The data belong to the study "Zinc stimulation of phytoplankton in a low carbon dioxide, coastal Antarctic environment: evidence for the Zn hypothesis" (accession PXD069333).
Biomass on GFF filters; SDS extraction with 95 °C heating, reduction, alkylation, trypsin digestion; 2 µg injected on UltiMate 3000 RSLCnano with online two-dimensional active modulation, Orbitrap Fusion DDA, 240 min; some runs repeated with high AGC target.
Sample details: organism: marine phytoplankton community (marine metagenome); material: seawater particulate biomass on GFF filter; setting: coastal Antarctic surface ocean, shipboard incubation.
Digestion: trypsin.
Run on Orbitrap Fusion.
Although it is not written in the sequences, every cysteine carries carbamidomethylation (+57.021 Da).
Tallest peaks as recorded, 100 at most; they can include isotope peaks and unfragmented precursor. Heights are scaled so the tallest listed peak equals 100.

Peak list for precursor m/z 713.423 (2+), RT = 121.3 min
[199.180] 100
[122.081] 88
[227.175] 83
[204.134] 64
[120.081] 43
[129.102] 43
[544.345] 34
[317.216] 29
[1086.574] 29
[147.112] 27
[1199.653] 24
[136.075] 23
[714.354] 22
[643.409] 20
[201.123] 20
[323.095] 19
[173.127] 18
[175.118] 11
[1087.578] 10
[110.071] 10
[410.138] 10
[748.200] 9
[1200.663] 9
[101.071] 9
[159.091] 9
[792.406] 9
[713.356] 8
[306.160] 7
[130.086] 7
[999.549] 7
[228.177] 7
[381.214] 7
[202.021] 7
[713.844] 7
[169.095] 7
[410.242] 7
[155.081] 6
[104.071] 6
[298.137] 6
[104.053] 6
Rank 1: LILSNNQVGGIIGK
Estimated confidence: high
PTMs: none; Intensity explained: 63%; Bonds covered: 8 of 13; Neutral mass: 1424.831 Da
Identified fragments:
| m/z | ion |
|---|---|
| 101.071 | Imm-Q |
| 129.102 | y1-H2O |
| 130.086 | y1-NH3 |
| 147.112 | y1 |
| 173.127 | internal LS-CO |
| 199.180 | a2 |
| 201.123 | internal LS |
| 204.134 | y2 |
| 227.175 | b2 |
| 228.177 | b2 isotope |
| 317.216 | y3 |
| 544.345 | y6 |
| 643.409 | y7 |
| 999.549 | y10 |
| 1086.574 | y11 |
| 1087.578 | y11 isotope |
| 1199.653 | y12 |
| 1200.663 | y12 isotope |